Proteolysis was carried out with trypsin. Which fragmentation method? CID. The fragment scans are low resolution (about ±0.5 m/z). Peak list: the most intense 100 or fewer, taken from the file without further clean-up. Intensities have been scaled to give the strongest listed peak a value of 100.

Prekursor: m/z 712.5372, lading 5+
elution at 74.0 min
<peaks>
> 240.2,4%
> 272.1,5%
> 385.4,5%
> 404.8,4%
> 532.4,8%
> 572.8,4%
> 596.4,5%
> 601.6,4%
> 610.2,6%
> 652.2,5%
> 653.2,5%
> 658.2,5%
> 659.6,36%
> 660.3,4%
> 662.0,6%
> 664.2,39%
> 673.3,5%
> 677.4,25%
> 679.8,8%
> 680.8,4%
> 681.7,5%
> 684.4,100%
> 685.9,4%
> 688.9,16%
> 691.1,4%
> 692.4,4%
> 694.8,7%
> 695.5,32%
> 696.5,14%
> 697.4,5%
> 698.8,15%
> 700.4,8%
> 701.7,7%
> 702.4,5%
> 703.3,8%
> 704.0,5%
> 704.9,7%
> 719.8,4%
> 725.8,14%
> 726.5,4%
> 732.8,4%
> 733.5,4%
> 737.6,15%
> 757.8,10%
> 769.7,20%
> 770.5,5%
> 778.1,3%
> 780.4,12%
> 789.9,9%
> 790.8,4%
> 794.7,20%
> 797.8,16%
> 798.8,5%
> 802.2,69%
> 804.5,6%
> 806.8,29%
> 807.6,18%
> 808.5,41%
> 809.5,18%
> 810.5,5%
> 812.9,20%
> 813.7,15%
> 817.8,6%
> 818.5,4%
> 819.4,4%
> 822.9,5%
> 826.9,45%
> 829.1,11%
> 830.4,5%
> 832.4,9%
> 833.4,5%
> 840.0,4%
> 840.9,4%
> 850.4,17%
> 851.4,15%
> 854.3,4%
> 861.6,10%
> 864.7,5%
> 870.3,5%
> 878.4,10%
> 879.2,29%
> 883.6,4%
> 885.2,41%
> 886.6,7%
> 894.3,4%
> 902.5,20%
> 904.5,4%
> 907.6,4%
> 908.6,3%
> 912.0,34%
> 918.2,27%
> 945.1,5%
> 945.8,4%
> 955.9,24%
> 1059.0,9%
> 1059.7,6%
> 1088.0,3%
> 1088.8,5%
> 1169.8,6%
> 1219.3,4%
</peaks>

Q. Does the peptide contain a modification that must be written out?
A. Yes. To report: oxidation on M26.

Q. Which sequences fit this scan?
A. TKPEHYFSDDEIRENPSEYVNTVLYM[+15.9949]LPR (90%)

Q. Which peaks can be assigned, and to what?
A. [(808.5, "y6"), (885.2, "b22^3+"), (695.5, "y5"), (809.5, "y6 M+1"), (737.6, "y18^3+"), (696.5, "y5 M+1"), (725.8, "b18^3+"), (780.4, "b19^3+ or y19^3+"), (1059.0, "b26^3+"), (532.4, "y4"), (272.1, "y2"), (907.6, "y7"), (1088.0, "b18^2+")]

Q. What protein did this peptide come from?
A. CD109 antigen (CGI_10023706, K1QTV1), residues 1629 to 1657; the same sequence is also encoded elsewhere (other genes: 1).

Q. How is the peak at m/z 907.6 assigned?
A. m/z 907.6: y7, the last 7 residues (VLYMLPR), charge 1+.

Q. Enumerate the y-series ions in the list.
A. y2, y4, y5, y6, y7 and y18.